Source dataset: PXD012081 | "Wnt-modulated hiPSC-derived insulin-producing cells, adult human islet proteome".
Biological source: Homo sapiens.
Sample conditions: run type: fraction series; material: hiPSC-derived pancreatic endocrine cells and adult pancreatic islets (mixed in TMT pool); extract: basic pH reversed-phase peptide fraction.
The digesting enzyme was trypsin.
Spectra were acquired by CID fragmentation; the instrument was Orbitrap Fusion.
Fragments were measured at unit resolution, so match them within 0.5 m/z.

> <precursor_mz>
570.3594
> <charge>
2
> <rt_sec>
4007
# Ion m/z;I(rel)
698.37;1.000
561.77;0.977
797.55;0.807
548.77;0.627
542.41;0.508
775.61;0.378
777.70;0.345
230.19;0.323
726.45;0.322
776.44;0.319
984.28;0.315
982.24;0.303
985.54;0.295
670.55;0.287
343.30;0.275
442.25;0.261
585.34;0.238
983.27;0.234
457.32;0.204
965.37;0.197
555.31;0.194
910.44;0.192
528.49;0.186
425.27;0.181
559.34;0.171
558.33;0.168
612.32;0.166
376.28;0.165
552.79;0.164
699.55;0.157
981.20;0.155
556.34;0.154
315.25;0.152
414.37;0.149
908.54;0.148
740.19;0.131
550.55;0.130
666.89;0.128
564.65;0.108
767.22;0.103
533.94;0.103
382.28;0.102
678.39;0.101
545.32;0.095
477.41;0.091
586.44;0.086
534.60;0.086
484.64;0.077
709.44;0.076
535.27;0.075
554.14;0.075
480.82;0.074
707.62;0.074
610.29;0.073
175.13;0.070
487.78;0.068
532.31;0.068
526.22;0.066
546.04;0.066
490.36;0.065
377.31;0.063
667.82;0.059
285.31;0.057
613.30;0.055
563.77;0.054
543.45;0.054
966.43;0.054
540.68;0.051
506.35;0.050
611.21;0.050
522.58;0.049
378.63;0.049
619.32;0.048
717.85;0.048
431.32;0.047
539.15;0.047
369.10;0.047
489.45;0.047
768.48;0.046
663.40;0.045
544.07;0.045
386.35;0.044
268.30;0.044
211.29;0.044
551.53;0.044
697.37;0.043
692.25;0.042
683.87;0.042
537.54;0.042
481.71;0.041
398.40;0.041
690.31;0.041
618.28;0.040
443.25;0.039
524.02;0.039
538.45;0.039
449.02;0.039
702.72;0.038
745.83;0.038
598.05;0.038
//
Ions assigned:
  175.13 y1+ +R
  442.25 y4+ +PLG
  555.31 y5+ +L
  612.32 y6+ +G
  726.45 y7+ +N
  797.55 y8+ +A
  343.30 b1+ +(+229.16)-L
  414.37 b2+ +A
  528.49 b3+ +N
  585.34 b4+ +G
  698.37 b5+ +L
  908.54 b7+ +PL
  425.27 y4-NH3+
  709.44 y7-NH3+
  315.25 a1+
  386.35 a2+
  561.77 precursor-H2O++
  443.25 y4+ iso1
  586.44 b4+ iso1
  613.30 y6+ iso1
  699.55 b5+ iso1
Assignment: (+229.16)-LANGLPLGR (99%)
Mods: a TMT 6/10/11-plex tag on the N-terminus; Precursor error: +1.5 ppm; Share of listed intensity explained: 38%; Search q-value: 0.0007; Taxon: Homo sapiens; Precursor neutral mass: 1138.704 Da; Order taken from the database: P6-L7